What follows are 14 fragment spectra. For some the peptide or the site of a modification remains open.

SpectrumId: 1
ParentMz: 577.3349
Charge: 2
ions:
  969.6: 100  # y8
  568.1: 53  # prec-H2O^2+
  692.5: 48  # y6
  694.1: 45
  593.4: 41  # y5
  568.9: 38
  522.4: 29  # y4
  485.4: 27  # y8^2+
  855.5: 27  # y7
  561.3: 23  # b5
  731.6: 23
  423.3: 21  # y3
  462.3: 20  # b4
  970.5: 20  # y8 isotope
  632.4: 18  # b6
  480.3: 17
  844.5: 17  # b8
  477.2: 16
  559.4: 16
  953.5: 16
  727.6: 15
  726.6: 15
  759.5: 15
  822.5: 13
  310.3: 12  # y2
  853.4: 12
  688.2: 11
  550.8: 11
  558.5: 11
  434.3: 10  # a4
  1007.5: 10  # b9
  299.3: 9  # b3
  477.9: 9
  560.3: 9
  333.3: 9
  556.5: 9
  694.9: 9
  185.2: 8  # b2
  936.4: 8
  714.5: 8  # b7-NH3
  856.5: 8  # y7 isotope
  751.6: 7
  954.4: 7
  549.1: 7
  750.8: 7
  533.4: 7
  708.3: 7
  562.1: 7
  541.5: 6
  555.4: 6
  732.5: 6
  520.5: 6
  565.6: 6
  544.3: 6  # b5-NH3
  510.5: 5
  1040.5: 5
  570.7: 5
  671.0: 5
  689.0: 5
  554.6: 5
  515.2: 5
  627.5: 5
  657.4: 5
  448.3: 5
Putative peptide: AINYVAVIYK - 0.90 / AINYVAVLYK - 0.10
Calculated monoisotopic mass: 1152.6543 Da; Precursor error: +0.8 ppm

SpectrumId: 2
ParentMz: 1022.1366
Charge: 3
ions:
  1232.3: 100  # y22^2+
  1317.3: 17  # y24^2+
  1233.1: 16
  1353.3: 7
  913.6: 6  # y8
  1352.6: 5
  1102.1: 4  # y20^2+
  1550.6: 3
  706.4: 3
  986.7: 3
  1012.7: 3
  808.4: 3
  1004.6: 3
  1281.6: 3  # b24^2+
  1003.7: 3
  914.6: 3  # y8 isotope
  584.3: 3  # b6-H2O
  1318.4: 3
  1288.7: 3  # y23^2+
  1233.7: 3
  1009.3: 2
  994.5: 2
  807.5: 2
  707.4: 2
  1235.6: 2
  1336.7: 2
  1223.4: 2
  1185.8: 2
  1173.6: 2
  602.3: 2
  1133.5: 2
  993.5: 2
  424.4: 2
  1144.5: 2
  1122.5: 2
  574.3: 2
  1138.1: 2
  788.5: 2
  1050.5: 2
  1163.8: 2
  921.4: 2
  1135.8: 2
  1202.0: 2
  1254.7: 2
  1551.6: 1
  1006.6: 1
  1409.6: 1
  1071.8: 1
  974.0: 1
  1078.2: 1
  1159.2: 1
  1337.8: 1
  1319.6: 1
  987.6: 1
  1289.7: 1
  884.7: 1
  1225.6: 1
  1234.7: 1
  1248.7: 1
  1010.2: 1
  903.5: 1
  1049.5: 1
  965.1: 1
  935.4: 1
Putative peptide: C[Carbamidomethyl]SIAGIPYGC[Carbamidomethyl]GEDEVHGFSDPSLIENLK - 0.90
Calculated monoisotopic mass: 3063.3954 Da; Precursor error: -2.4 ppm

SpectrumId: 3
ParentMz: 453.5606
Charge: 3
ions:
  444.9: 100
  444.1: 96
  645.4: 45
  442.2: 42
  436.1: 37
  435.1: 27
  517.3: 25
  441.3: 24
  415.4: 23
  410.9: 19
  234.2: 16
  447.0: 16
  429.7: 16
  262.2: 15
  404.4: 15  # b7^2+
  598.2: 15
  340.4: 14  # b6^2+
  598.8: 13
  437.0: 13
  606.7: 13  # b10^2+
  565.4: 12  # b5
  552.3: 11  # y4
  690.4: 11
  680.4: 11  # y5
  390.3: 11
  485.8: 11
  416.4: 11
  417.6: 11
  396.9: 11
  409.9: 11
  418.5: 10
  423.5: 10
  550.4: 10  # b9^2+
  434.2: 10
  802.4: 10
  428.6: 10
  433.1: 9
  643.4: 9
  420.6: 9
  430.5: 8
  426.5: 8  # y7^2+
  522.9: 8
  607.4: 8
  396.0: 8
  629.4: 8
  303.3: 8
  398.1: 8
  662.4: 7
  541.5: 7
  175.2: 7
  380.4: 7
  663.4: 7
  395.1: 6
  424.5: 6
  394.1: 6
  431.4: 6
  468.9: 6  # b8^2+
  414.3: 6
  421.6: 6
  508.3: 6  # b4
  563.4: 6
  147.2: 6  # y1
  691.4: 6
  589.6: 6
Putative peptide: HLEQGNQEYLK - 0.99
Calculated monoisotopic mass: 1357.6626 Da; Precursor error: -2.0 ppm

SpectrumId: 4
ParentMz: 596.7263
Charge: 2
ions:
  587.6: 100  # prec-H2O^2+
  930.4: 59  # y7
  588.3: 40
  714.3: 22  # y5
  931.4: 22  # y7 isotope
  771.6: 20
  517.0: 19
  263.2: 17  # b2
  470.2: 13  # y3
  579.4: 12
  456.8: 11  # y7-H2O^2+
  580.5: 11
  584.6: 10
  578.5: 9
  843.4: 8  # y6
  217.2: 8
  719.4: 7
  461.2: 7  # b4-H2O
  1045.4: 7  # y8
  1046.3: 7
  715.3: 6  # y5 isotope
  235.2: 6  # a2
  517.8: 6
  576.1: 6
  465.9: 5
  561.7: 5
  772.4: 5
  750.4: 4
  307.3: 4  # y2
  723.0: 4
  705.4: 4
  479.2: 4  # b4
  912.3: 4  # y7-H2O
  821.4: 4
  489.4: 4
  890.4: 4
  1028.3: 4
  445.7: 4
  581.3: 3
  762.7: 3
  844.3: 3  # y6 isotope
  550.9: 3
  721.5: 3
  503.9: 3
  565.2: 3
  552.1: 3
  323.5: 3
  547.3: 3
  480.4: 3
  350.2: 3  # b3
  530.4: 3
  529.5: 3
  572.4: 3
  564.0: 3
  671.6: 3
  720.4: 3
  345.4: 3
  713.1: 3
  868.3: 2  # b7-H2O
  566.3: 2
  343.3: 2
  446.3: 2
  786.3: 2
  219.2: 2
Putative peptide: FDSEDEYC[Carbamidomethyl]K - 0.99
Calculated monoisotopic mass: 1191.4390 Da; Precursor error: -0.8 ppm

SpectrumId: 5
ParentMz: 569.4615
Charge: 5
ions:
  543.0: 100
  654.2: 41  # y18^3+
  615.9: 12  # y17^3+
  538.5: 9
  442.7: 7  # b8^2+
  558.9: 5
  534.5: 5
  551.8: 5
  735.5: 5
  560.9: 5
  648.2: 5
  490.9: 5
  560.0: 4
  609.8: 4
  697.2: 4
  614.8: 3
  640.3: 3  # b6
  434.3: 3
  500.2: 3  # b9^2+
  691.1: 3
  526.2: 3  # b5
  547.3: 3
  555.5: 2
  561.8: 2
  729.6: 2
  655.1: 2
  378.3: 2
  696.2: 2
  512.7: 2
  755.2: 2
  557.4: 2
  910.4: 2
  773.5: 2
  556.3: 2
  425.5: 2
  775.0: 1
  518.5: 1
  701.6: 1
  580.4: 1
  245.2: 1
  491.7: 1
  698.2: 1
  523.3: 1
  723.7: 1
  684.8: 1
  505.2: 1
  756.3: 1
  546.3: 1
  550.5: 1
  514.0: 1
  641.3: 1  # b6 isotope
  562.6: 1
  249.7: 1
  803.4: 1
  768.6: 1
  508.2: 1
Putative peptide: DHSSVNDEDEDSNTALHLATLHGHTK - 0.90
Calculated monoisotopic mass: 2842.2754 Da; Precursor error: -1.5 ppm

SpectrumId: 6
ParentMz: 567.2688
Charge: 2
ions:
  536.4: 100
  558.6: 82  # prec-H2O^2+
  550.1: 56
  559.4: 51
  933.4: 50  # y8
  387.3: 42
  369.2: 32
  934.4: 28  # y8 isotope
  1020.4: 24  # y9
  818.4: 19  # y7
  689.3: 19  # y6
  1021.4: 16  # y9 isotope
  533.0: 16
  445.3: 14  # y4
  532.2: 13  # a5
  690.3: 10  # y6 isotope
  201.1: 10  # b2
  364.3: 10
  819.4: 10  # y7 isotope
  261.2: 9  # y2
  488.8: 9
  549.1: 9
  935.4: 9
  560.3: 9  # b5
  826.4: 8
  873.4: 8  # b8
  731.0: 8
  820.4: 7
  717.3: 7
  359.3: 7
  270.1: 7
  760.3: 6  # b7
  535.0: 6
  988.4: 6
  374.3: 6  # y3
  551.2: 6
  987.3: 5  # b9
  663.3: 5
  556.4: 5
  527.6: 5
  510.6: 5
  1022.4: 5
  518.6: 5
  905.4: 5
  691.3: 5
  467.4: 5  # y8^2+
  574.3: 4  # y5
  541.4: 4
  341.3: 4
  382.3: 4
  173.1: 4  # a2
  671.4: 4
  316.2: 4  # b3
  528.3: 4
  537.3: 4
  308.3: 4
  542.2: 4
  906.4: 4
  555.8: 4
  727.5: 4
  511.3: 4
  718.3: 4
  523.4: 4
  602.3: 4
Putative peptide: ISDEDEALNK - 0.99
Calculated monoisotopic mass: 1132.5248 Da; Precursor error: -1.5 ppm

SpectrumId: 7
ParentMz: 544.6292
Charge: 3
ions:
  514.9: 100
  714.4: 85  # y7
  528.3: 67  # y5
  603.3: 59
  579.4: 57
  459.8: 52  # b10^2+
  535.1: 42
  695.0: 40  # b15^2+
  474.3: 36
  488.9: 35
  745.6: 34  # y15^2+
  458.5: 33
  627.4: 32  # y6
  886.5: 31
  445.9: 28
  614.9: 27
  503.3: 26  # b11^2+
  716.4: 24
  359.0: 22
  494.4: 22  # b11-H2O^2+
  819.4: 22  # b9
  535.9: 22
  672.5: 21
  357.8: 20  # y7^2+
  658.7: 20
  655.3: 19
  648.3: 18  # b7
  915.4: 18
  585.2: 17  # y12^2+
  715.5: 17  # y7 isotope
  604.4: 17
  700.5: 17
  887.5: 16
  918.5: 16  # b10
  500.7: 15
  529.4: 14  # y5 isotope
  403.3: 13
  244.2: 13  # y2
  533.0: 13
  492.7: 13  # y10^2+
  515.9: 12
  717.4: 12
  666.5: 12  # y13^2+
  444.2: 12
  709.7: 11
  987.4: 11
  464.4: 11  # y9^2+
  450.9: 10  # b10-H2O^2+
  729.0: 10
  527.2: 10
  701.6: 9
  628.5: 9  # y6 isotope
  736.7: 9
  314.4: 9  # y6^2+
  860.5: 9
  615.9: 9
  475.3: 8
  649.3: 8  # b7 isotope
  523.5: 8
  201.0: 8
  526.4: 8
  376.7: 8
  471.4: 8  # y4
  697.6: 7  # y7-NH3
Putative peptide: AAASYALGNVSVGNLPK - 0.99
Calculated monoisotopic mass: 1630.8679 Da; Precursor error: -1.3 ppm

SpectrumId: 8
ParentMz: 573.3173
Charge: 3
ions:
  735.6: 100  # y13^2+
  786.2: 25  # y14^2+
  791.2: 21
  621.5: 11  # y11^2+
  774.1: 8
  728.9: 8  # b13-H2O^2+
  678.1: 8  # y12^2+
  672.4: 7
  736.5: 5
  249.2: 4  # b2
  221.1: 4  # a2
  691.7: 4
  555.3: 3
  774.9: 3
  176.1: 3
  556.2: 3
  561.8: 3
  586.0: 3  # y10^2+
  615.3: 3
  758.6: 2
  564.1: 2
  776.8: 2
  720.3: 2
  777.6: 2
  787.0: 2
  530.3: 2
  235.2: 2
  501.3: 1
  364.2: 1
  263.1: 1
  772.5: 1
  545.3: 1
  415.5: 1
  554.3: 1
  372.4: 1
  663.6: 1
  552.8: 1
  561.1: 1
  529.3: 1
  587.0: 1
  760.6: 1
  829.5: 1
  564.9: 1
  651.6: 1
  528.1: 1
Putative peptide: FTDLAELVSQIEKPK - 0.99
Calculated monoisotopic mass: 1716.9298 Da; Precursor error: +0.2 ppm

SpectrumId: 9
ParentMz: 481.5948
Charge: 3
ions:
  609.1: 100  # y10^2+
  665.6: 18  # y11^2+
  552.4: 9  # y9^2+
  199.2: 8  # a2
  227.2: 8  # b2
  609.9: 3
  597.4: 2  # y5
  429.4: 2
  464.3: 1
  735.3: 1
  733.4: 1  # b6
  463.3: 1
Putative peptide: ILLMDFLDPTHK - 0.99
Calculated monoisotopic mass: 1441.7639 Da; Precursor error: -0.9 ppm

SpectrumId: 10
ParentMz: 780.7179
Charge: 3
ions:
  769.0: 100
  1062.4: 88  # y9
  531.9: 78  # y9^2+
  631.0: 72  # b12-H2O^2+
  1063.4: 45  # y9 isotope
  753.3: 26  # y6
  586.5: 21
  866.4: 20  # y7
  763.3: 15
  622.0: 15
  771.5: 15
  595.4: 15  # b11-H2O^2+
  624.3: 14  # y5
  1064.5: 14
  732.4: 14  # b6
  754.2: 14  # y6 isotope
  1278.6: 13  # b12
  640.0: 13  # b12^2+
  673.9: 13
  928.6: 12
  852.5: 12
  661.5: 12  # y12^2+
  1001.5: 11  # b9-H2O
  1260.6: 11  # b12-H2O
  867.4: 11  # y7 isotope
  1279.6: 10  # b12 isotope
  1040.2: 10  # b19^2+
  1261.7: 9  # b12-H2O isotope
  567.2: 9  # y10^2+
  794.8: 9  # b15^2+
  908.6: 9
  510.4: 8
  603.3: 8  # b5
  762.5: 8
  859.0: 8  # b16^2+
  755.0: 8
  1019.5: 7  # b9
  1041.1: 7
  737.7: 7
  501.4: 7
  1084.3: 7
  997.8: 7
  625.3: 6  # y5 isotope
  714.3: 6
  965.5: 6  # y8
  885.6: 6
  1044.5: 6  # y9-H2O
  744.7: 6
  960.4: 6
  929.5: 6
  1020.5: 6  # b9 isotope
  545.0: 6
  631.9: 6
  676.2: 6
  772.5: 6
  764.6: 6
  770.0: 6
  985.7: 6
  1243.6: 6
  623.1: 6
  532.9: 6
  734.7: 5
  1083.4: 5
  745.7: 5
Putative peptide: FLTQLESSISTAPVIEDC[Carbamidomethyl]SSR - 0.99
Calculated monoisotopic mass: 2339.1315 Da; Precursor error: +0.2 ppm

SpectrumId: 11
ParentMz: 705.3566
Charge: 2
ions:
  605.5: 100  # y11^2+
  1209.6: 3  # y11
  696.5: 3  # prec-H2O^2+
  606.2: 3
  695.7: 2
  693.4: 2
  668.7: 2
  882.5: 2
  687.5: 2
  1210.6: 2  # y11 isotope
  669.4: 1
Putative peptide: TVPGESNFFVANK - 0.60

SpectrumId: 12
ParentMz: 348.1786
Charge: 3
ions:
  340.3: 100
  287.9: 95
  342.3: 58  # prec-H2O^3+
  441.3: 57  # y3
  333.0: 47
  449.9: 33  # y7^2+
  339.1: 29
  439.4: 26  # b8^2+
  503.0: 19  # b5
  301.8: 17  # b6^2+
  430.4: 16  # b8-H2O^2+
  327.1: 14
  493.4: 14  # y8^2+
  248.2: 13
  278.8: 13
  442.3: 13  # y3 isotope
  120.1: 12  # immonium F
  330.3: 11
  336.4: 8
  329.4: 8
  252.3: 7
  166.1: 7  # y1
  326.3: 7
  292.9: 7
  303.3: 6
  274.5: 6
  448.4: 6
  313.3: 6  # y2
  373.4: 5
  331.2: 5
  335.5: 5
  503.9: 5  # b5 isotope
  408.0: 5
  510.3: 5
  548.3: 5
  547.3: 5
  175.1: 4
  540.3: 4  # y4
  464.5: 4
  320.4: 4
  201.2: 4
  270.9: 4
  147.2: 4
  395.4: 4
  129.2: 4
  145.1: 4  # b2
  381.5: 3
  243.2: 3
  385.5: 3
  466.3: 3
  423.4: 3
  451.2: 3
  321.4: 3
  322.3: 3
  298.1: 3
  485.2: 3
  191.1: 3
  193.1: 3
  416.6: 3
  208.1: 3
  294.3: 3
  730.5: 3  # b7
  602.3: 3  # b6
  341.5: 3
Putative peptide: GSKDDVKFF - 0.99
Calculated monoisotopic mass: 1041.5131 Da; Precursor error: +0.8 ppm

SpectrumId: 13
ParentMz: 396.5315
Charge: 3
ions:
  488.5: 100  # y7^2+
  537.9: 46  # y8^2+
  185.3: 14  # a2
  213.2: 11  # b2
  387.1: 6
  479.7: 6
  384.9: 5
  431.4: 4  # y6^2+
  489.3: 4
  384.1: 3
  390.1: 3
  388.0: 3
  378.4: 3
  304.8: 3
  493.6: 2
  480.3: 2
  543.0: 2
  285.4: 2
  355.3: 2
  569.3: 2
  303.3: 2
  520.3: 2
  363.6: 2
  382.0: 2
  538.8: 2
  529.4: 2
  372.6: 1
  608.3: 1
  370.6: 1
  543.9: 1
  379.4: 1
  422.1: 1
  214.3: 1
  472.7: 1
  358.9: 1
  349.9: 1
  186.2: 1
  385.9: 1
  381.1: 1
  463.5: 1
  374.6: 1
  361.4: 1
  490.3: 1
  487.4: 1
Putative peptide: IVNYEHEQR - 0.99
Calculated monoisotopic mass: 1186.5731 Da; Precursor error: -0.3 ppm

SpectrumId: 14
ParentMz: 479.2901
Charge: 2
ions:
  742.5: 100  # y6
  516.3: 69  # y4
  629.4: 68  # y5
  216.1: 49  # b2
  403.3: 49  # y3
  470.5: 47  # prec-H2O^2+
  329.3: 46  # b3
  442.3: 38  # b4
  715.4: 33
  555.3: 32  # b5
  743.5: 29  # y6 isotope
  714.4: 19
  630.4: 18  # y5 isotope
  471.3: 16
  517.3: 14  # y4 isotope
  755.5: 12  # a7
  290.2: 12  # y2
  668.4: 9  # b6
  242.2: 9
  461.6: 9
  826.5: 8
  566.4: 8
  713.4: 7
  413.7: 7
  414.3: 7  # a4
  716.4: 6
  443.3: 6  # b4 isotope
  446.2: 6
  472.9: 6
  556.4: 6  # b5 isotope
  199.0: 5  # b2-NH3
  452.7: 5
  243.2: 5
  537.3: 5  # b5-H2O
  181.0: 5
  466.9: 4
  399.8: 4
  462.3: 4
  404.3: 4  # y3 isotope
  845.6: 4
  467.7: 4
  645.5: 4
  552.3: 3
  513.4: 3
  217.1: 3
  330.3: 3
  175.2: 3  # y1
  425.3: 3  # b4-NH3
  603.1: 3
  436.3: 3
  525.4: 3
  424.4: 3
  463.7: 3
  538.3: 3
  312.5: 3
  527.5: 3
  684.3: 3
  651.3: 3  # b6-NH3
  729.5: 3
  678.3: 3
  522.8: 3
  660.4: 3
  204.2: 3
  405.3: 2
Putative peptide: SQLLIIDR - 0.99
Calculated monoisotopic mass: 956.5655 Da; Precursor error: +0.2 ppm

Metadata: The material is from Magallana gigas. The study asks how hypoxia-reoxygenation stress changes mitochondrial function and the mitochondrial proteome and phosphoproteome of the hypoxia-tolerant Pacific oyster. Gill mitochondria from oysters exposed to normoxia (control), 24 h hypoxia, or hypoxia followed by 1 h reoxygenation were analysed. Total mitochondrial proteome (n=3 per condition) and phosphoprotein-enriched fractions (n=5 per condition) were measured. Digest: trypsin. The fragment scans are low resolution (about ±0.5 m/z).